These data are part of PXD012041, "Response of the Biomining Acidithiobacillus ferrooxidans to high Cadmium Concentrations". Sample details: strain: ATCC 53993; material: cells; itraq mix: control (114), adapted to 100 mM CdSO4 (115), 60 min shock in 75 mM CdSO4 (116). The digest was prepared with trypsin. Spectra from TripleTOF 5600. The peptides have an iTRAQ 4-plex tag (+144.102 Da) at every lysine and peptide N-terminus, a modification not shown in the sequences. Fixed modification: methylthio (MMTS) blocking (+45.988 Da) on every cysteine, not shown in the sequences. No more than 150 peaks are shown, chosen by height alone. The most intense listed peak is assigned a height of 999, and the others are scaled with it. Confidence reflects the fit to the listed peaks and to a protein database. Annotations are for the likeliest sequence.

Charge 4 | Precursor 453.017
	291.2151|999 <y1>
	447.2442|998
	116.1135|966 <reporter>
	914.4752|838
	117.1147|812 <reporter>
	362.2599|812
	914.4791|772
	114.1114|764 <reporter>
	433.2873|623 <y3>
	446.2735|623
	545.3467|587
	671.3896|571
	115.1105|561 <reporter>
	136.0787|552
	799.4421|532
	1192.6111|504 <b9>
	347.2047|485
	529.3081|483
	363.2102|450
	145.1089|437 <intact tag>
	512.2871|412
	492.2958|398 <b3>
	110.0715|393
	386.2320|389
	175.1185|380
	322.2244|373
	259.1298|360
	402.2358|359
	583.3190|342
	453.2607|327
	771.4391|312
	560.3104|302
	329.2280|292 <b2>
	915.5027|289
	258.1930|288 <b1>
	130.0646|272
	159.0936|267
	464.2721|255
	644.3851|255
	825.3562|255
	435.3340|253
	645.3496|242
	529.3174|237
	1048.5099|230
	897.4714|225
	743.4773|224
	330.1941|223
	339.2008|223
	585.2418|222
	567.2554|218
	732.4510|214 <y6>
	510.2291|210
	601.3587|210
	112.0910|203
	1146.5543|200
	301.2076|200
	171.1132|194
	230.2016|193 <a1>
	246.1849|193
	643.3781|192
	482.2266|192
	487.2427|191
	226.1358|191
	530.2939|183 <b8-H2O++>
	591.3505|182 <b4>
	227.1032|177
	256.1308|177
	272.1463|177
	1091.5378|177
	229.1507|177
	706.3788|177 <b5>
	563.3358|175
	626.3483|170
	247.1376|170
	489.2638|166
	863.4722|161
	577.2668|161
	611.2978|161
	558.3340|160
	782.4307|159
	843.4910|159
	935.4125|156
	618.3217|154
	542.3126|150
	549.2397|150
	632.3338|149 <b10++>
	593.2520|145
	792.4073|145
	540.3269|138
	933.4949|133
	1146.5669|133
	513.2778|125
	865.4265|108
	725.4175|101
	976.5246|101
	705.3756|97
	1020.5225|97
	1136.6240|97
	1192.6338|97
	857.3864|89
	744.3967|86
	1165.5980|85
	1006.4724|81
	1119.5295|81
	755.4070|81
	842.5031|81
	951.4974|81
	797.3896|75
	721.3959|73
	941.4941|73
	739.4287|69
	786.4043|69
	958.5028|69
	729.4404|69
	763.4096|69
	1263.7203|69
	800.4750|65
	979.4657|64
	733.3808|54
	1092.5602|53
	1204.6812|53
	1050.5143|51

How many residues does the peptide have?
14 amino acid residues.

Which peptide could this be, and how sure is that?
{"LAYVDQSRDALAAK": "90%"}